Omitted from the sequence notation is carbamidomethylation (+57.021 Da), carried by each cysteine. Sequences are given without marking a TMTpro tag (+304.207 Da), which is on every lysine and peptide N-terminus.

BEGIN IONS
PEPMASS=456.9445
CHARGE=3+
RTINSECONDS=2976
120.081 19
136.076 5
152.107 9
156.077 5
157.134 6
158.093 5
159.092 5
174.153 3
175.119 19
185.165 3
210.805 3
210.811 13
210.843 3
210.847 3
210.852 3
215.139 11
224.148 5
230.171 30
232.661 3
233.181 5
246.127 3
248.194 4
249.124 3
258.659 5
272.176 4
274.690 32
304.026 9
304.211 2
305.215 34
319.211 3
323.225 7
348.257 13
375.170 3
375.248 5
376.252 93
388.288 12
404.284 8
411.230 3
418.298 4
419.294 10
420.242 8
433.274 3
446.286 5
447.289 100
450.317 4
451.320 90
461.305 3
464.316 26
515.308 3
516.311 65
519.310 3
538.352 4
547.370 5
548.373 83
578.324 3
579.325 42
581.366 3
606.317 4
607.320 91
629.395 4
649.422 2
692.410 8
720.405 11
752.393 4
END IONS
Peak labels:
451.320  y1
548.373  y2
274.690  y2(2+)
649.422  y3
376.252  b1
447.289  b2
607.320  b3
720.405  b4
348.257  a1
419.294  a2
579.325  a3
692.410  a4
215.139  internal LT
375.170  internal CLT
305.215  whole tag
Top candidate: AACLTPK - very high
Modified residues: only the fixed ones | Error: +1.8 ppm | Explained intensity: 63% | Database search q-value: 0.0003 | Protein: Albumin (Alb, P02770) | Residues: 199-205 | Species: Rattus norvegicus

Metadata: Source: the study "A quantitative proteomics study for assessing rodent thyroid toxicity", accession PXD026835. Sample source (organism): Rattus norvegicus. Digestion protease: trypsin. Spectra from Q Exactive HF, fragmentation method HCD.